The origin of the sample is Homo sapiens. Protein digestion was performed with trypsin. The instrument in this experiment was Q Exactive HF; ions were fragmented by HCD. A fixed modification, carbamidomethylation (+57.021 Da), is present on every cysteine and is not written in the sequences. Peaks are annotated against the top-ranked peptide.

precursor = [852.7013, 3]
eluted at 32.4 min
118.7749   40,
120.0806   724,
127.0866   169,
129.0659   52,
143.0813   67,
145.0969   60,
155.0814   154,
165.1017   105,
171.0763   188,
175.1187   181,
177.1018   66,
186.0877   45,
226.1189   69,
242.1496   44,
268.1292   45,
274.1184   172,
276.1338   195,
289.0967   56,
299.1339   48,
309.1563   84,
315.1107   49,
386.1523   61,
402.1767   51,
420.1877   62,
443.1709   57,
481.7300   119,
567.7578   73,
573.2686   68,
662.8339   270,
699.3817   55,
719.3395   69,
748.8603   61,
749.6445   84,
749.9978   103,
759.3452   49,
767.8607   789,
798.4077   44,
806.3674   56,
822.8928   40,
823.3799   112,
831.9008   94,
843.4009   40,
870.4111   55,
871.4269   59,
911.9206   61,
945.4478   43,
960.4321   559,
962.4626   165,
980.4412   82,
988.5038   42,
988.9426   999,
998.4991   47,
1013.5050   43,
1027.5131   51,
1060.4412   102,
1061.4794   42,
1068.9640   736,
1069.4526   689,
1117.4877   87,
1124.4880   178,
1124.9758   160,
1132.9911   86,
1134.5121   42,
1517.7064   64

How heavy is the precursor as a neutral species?
2555.082 Da, i.e. (m/z − 1.00728) × 3.

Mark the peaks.
175.1187 (y1); 962.4626 (y8); 481.7300 (y8^2); 1134.5121 (y10); 567.7578 (y10^2); 719.3395 (y13^2); 767.8607 (y14^2); 831.9008 (y15^2); 911.9206 (y16^2); 960.4321 (y17^2); 988.9426 (y18^2); 1068.9640 (y19^2); 1132.9911 (y20^2); 420.1877 (b4); 945.4478 (y8-NH3); 1060.4412 (y9-NH3); 1117.4877 (y10-NH3); 1517.7064 (y14-NH3); 759.3452 (y14-NH3^2); 822.8928 (y15-H2O^2); 823.3799 (y15-NH3^2); 980.4412 (y18-NH3^2); 1124.4880 (y20-NH3^2); 274.1184 (b3-H2O); 402.1767 (b4-H2O); 127.0866 (int GP-CO); 155.0814 (int GP); 226.1189 (int QP); 276.1338 (int FQ); 289.0967 (int QC); 315.1107 (int CGP); 386.1523 (int PCQ); 443.1709 (int QCGP); 573.2686 (int PGFVGD); 120.0806 (imm. F)

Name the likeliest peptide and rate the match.
1. GSFQCGPCQPGFVGDQASGCQRR: confident, 99%

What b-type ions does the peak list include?
b4.

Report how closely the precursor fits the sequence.
Theoretical m/z 852.7024; mass error -1.2 ppm.

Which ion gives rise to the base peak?
m/z: 988.9426 | Ion: y18^2 | Description: the last 18 residues (GPCQPGFVGDQASGCQRR), charge 2+